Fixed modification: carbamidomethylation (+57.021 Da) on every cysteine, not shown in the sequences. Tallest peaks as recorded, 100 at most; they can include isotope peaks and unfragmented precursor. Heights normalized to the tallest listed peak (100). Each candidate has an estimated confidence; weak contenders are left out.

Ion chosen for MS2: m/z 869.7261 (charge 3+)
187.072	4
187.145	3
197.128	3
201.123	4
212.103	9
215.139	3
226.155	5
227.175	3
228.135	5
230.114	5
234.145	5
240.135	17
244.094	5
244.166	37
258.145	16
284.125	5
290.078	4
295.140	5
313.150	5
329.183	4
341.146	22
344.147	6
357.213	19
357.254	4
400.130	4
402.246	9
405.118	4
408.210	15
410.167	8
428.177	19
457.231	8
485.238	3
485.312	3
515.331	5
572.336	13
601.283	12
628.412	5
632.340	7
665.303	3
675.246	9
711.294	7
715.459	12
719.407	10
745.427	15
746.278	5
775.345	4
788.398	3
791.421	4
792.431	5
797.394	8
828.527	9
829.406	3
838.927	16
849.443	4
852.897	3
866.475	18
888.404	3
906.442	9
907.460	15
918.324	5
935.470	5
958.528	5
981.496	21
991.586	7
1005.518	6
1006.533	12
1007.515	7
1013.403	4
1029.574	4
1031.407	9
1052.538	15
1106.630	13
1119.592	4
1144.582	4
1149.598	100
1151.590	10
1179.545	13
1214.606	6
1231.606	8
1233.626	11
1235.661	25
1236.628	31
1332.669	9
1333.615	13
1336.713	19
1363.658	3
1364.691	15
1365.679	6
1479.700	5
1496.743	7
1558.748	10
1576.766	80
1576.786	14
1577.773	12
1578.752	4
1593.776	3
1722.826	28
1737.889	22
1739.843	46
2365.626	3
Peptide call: ADECAGAADGLPGGESPADFFSQLPK
Estimated confidence: 99%
Runners-up: none
Modifications: only the fixed ones
Molecular formula: C112H167N29O41S
Mass error: -1.2 ppm
Bond coverage: 16 of 25
Source protein: Protein transport protein Sec31A (sec31b, A0AB32U4U0)
Observed mass: 2606.156 Da
Stretches of unproven order: A1-D2, E3-A7, D9-G10, G13-E15, P25-K26
Peak annotations: [(1149.60, "y10"), (1576.77, "y15"), (244.17, "y2"), (1236.63, "y11"), (341.15, "internal PGGE"), (981.50, "y8"), (428.18, "internal PGGES"), (866.48, "y7"), (1052.54, "y9"), (572.34, "y5"), (1577.77, "y15 13C"), (1558.75, "y15-H2O"), (719.41, "y6"), (1031.41, "b11"), (675.25, "b7"), (212.10, "internal PGG"), (284.13, "internal PAD"), (226.16, "y2-H2O"), (918.32, "b10"), (244.09, "internal ADG"), (1479.70, "y14"), (746.28, "b8"), (849.44, "y7-NH3"), (1013.40, "b11-H2O"), (187.07, "b2"), (329.18, "internal SQL"), (357.25, "y3"), (485.31, "y4")]

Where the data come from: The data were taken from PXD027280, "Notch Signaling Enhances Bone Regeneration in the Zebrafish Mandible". The sample was prepared from Danio rerio. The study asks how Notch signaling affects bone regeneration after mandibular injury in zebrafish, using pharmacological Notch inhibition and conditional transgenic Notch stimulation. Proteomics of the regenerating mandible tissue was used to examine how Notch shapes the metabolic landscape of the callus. Sample details: material: regenerating mandible tissue. Proteins were digested with trypsin. Run on Q Exactive HF. The software merged each recognised isotope cluster into one peak at charge 1.